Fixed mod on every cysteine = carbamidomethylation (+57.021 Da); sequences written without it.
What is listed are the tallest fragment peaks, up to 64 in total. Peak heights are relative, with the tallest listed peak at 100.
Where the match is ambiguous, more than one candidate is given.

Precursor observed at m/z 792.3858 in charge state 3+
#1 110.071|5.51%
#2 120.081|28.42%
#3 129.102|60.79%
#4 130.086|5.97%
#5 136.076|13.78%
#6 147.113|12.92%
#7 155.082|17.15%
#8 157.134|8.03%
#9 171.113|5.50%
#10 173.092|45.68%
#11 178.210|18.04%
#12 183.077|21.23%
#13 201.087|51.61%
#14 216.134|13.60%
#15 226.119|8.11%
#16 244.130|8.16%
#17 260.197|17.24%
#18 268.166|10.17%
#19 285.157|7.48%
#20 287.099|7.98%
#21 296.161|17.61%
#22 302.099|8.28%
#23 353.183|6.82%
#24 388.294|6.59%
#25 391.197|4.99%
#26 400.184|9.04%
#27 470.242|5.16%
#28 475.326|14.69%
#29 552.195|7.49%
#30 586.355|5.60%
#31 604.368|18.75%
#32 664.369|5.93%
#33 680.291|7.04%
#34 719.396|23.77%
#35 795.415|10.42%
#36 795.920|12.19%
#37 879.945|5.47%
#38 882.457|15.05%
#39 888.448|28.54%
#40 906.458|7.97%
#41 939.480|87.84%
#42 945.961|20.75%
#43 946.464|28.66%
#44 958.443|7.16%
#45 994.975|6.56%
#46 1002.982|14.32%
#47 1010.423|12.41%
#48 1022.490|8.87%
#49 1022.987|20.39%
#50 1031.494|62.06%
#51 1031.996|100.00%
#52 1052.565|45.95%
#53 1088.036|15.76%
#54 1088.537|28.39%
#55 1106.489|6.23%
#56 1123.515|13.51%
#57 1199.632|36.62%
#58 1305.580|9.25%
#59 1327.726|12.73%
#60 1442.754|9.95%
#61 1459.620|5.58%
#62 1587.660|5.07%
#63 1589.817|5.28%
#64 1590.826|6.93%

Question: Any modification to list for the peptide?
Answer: Yes, it is modified: deamidation on N10.

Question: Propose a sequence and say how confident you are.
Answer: EALGNDGEFN(deam)KFLGYDESKIK (very high)

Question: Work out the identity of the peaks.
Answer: 120.081 is Imm-F; 129.102 is y1-H2O; 130.086 is y1-NH3; 136.076 is Imm-Y; 147.113 is y1; 171.113 is int LG; 173.092 is a2; 183.077 is b2-H2O; 201.087 is b2; 216.134 is int SK; 244.130 is int N(deam)K; 260.197 is y2; 285.157 is int LGN; 287.099 is int GND; 296.161 is b3-H2O; 302.099 is int DGE; 353.183 is b4-H2O; 388.294 is y3; 391.197 is int FN(deam)K; 400.184 is int LGND; 470.242 is y8²⁺; 475.326 is y4; 586.355 is y5-H2O; 604.368 is y5; 664.369 is y11²⁺; 719.396 is y6; 795.415 is y13²⁺; 795.920 is y13²⁺ 13C; 882.457 is y7; 888.448 is y15²⁺; 939.480 is y8; 945.961 is y16²⁺; 946.464 is y16²⁺ 13C; 1002.982 is y17²⁺; 1022.490 is y18-H2O²⁺; 1022.987 is y18-NH3²⁺; 1031.494 is y18²⁺; 1031.996 is y18²⁺ 13C; 1052.565 is y9; 1088.036 is y19²⁺; 1088.537 is y19²⁺ 13C; 1199.632 is y10; 1305.580 is b12-H2O; 1327.726 is y11; 1442.754 is y12; 1589.817 is y13; 1590.826 is y13 13C